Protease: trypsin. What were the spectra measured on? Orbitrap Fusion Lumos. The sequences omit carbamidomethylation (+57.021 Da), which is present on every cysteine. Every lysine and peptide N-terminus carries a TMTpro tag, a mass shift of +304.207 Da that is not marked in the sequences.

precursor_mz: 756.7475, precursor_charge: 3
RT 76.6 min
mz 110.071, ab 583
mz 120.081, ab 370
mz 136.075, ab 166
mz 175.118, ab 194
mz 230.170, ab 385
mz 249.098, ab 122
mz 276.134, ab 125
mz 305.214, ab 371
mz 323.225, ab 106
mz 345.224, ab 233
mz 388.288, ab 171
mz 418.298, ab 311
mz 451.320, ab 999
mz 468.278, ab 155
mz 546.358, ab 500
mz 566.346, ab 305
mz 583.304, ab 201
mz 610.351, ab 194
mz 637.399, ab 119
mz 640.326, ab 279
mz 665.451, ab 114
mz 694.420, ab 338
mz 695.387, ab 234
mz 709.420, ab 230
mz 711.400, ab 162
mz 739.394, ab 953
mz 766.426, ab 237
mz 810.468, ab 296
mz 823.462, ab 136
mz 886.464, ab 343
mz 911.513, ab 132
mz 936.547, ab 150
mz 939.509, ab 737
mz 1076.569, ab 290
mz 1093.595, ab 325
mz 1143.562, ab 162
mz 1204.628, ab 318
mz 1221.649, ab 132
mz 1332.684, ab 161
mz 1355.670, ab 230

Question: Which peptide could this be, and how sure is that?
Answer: LQYTEHQQLEGWK
How sure: secure, 99%

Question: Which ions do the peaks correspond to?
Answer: 451.320 (y1 +K), 637.399 (y2 +W), 694.420 (y3 +G), 823.462 (y4 +E), 936.547 (y5 +L), 418.298 (b1 +L), 546.358 (b2 +Q), 709.420 (b3 +Y), 810.468 (b4 +T), 939.509 (b5 +E), 1076.569 (b6 +H), 1204.628 (b7 +Q), 1332.684 (b8 +Q), 911.513 (a5), 110.071 (immonium H), 136.075 (immonium Y), 305.214 (cleaved tag)

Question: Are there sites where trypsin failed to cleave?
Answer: No site was missed.